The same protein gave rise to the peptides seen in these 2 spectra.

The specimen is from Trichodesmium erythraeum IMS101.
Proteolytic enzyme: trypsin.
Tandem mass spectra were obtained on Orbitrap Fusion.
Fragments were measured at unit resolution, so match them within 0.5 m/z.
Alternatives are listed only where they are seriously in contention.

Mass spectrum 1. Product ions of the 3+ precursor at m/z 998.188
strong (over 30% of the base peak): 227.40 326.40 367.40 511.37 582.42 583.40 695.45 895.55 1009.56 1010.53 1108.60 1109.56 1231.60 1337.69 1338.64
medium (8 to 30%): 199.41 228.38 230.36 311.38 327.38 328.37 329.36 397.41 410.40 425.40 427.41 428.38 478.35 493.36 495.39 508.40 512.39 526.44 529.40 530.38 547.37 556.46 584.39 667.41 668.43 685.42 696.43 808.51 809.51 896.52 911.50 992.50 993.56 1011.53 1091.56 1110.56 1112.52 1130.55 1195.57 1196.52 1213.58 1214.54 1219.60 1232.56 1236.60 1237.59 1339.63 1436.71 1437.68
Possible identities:
* VGSTTTPNTTGLTPEVVTQVNSLLSQGYK, near certain
Marked peaks: 367.40 is y3 | 495.39 is y4 | 582.42 is y5 | 695.45 is y6 | 808.51 is y7 | 895.55 is y8 | 1009.56 is y9 | 1108.60 is y10 | 1236.60 is y11 | 1337.69 is y12 | 1436.71 is y13 | 547.37 is b6 | 1130.55 is b12 | 1231.60 is b13 | 478.35 is y4-NH3 | 1091.56 is y10-NH3 | 1219.60 is y11-NH3 | 529.40 is b6-H2O | 1112.52 is b12-H2O | 1213.58 is b13-H2O | 530.38 is b6-H2O 13C | 583.40 is y5 13C | 696.43 is y6 13C | 809.51 is y7 13C | 896.52 is y8 13C | 1109.56 is y10 13C | 1214.54 is b13-H2O 13C | 1232.56 is b13 13C | 1237.59 is y11 13C | 1338.64 is y12 13C

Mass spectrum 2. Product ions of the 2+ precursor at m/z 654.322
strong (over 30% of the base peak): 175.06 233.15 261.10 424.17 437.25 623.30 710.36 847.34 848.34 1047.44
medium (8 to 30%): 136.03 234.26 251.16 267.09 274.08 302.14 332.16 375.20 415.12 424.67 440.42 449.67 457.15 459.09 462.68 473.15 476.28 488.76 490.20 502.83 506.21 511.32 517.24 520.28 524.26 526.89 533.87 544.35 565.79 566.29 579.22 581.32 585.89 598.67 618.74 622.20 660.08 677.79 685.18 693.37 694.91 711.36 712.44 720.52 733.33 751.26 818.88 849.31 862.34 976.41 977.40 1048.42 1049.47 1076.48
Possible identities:
* FLAEHSGEYVR, near certain
Marked peaks: 175.06 is y1 | 274.08 is y2 | 437.25 is y3 | 566.29 is y4 | 623.30 is y5 | 710.36 is y6 | 847.34 is y7 | 424.17 is y7 2+ | 976.41 is y8 | 488.76 is y8 2+ | 1047.44 is y9 | 524.26 is y9 2+ | 261.10 is b2 | 332.16 is b3 | 233.15 is a2 | 136.03 is immonium Y | 711.36 is y6 13C | 848.34 is y7 13C | 1048.42 is y9 13C

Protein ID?
Carboxysome assembly protein CcmM (Tery_3849, Q10XY3).

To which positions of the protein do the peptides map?
VGSTTTPNTTGLTPEVVTQVNSLLSQGYK (336-364), FLAEHSGEYVR (401-411).

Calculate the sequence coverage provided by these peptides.
Of 672 residues, they cover 40 (6%).